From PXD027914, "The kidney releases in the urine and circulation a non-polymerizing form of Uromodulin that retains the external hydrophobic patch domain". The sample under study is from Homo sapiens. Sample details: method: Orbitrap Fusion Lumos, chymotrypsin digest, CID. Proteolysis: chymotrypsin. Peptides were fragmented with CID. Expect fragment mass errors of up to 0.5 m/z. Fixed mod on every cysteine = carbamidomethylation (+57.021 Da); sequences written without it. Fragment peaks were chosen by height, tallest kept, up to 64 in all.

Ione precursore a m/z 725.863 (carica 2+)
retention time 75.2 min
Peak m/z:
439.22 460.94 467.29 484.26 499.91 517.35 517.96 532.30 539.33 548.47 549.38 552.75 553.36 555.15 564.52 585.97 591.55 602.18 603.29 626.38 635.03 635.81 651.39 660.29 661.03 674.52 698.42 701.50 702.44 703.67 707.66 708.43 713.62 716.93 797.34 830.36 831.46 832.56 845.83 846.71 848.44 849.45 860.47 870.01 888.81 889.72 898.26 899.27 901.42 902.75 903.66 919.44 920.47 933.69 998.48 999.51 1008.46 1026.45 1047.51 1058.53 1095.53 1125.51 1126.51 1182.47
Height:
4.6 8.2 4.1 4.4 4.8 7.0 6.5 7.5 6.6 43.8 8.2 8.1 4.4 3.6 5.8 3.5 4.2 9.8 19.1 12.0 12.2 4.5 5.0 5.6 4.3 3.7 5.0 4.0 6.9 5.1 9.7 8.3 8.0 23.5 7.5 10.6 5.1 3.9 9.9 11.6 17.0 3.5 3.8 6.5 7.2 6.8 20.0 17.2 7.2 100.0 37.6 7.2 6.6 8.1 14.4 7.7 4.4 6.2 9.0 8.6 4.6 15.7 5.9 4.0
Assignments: {"532.30": "y5+", "603.29": "y6+ +A", "702.44": "y7+ +V", "860.47": "y9+ +SA", "1058.53": "y11+ +PT", "848.44": "b9+", "919.44": "b10+ +A", "1047.51": "b11+ +Q", "660.29": "b7-H2O+", "830.36": "b9-H2O+", "901.42": "b10-H2O+", "716.93": "parent-H2O++", "831.46": "b9-H2O+ M+1", "849.45": "b9+ M+1"}
Suggested sequence: SGTFPTSAVAQGSQL
ID confidence: probable
Runners-up: n/a
Mods: none; Molecular formula: C62H99N17O23; Explained intensity: 20%; Bonds covered: 6 of 14; Protein match: Nectin-2 (NECTIN2, Q92692); Protein's organism: Homo sapiens; Specificity: one end was not made by the enzyme